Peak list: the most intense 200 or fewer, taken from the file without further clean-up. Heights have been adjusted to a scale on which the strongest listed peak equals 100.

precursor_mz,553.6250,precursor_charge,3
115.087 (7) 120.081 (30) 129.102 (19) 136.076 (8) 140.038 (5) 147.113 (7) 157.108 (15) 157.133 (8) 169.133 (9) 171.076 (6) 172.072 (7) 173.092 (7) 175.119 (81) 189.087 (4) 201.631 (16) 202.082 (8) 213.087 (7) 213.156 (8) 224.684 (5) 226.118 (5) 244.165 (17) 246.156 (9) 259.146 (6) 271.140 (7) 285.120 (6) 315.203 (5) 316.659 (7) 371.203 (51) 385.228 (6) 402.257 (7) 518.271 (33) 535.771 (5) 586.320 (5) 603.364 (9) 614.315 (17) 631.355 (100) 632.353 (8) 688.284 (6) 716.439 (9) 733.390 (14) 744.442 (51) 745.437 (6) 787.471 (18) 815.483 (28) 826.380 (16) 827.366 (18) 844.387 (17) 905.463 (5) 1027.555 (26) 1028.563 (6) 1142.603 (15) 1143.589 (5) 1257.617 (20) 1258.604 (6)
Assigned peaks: 175.119: y1, 402.257: y3, 201.631: y3 2+, 259.146: y4 2+, 316.659: y5 2+, 844.387: y7, 371.203: b3, 518.271: b4, 631.355: b5, 744.442: b6, 815.483: b7, 1027.555: b9, 1257.617: b11, 157.108: y1-H2O, 385.228: y3-NH3, 826.380: y7-H2O, 827.366: y7-NH3, 120.081: b2-NH3 2+, 603.364: a5, 213.087: internal-PD, 632.353: b5 iso1, 1028.563: b9 iso1
Candidates:
* RVDFLIAPDDDARR - confident, 99%
PTMs: none
Chemical formula: C71H115N23O23
Calculated mass: 1657.8536 Da
Share of listed intensity explained: 68%
Bonds covered: 9 of 13
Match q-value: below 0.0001

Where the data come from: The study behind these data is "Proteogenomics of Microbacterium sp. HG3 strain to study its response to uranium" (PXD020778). The sample under study is from Microbacterium sp. Recorded for this sample: strain: HG3. The proteins underwent trypsin digestion. These spectra were measured on Q Exactive HF.